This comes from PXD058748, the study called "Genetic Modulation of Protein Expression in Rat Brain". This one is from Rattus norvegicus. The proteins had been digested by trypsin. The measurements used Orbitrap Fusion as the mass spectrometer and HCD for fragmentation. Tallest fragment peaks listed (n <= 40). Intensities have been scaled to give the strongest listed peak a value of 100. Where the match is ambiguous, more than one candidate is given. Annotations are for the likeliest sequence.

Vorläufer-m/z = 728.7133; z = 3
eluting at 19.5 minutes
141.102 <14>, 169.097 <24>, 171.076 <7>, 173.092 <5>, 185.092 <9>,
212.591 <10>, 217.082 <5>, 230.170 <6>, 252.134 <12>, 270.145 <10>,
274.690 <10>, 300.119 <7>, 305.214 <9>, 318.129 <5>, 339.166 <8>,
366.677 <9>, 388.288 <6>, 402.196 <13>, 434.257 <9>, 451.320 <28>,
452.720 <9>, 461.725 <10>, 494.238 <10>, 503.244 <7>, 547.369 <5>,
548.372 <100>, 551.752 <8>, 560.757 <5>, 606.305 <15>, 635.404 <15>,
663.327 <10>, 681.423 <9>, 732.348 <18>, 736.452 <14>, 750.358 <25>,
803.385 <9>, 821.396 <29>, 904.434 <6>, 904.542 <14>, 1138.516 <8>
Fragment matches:
* 141.102 = int(AP-CO)
* 169.097 = int(AP)
* 173.092 = int(AT)
* 185.092 = int(SP)
* 217.082 = int(TD)
* 252.134 = int(PAT-H2O)
* 270.145 = int(PAT)
* 274.690 = y2(2+)
* 300.119 = int(TTD-H2O)
* 305.214 = tag ion
* 318.129 = int(TTD)
* 434.257 = b1
* 451.320 = y1
* 548.372 = y2
* 606.305 = b3
* 635.404 = y3
* 663.327 = b4
* 732.348 = b5-H2O
* 736.452 = y4
* 750.358 = b5
* 803.385 = b6-H2O
* 821.396 = b6
* 904.434 = b7-H2O
* 904.542 = y6
* 1138.516 = b9
Shortlist: {"[+304.2071]-EGDGSATTDAAPATSPK[+304.2071]": 0.99}
PTMs: a TMTpro tag on the N-terminus and a TMTpro tag on K17
Chemical formula: C79[13C]14H152N20[15N]4O35
Monoisotopic mass: 2183.1203 Da
Mass error: -1.0 ppm
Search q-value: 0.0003
From protein: Neuromodulin (Gap43, P07936)
Protein positions: 82-98
Protein's organism: Rattus norvegicus
Observed mass: 2183.118 Da
Residues the ladder does not order: G2-D3, T7-D9, P12-A13